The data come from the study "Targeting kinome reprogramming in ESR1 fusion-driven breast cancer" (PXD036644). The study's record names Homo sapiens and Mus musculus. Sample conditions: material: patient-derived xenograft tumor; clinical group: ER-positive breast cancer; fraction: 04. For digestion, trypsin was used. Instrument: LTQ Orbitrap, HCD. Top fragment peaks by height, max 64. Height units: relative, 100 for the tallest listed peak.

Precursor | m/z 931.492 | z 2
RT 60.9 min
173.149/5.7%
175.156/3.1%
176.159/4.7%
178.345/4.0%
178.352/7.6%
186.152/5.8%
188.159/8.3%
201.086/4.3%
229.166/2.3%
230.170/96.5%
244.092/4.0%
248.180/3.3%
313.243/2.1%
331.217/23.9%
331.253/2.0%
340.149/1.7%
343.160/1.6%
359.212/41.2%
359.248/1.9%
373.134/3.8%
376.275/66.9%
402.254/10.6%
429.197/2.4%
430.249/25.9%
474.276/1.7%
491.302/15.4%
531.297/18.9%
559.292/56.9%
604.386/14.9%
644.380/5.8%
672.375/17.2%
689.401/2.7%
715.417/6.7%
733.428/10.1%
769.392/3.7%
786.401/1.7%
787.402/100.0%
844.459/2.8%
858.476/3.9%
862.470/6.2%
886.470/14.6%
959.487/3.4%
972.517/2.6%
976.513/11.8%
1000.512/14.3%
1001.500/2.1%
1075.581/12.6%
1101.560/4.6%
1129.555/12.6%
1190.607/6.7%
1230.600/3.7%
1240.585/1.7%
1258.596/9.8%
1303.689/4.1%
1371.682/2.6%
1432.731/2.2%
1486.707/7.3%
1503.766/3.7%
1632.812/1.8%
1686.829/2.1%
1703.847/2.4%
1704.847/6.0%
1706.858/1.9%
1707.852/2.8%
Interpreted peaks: y1 376.28 | y2 491.30 | y3 604.39 | y4 733.43 | y5 862.47 | y6 976.51 | y7 1075.58 | y8 1190.61 | y9 1303.69 | y10 1432.73 | y11 1503.77 | b1 359.21 | b2 430.25 | b3 559.29 | b4 672.38 | b5 787.40 | b6 886.47 | b7 1000.51 | b8 1129.56 | b9 1258.60 | b10 1371.68 | b11 1486.71 | y1-NH3 359.25 | y2-NH3 474.28 | y4-H2O 715.42 | y5-H2O 844.46 | y6-NH3 959.49 | b5-H2O 769.39 | b9-H2O 1240.59 | a1 331.22 | a2 402.25 | a3 531.30 | a4 644.38 | a6 858.48 | a7 972.52 | a8 1101.56 | a9 1230.60 | internal-AE 201.09 | internal-NE 244.09 | internal-VNE 343.16 | internal-NEE 373.13 | internal-AELD 429.20 | whole tag 230.17
Likeliest peptide: [+229.1629]-EAELDVNEELDK[+229.1629], 99%
Modified residues: a TMT 6/10/11-plex tag on the N-terminus and a TMT 6/10/11-plex tag on K12
Matched intensity: 90%
From protein: Platelet-activating factor acetylhydrolase IB subunit beta (PAFAH1B1, P43034)
Protein's organism: Homo sapiens
Stretches of unproven order: none